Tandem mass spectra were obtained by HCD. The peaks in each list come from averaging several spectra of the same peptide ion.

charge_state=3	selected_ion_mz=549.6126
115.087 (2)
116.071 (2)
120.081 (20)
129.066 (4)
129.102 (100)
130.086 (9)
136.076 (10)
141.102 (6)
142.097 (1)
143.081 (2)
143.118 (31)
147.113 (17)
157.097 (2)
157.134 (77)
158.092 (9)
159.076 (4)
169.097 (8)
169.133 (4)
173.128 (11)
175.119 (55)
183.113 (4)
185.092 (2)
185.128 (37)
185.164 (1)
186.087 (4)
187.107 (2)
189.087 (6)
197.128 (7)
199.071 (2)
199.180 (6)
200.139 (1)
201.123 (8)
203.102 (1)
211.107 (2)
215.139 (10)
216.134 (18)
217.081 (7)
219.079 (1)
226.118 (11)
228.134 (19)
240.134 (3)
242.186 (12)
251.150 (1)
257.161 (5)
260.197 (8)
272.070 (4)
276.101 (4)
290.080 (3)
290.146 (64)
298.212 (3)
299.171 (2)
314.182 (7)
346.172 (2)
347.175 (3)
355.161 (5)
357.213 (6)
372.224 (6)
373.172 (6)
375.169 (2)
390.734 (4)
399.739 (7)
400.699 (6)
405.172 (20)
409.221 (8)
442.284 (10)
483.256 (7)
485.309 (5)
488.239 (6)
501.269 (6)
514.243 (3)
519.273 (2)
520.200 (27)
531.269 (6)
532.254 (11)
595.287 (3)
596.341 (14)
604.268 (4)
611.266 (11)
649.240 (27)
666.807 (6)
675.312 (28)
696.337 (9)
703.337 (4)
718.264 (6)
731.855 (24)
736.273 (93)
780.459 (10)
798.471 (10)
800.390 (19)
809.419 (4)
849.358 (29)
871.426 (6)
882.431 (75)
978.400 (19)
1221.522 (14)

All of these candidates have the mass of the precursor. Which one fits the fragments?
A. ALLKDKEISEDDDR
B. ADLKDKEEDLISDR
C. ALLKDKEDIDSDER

Option A.

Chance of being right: 99%
Ion assignments:
mz,ion
157.134,a2
158.092,y1-NH3
173.128,internal IS-CO
175.119,y1
183.113,internal IS-H2O
185.128,b2
189.087,internal SE-CO
199.071,internal SE-H2O
201.123,internal IS
217.081,internal SE
242.186,internal LK
290.146,y2
298.212,b3
355.161,internal DKE-H2O
357.213,internal LKD
372.224,internal KDK
373.172,internal DKE
390.734,b7-H2O++
399.739,b7++
405.172,y3
485.309,internal LKDK
488.239,y12+++
501.269,internal KDKE
520.200,y4
611.266,y10++
649.240,y5
675.312,y11++
718.264,y6-H2O
731.855,y12++
736.273,y6
780.459,b7-H2O
798.471,b7
849.358,y7
978.400,y8
1221.522,y10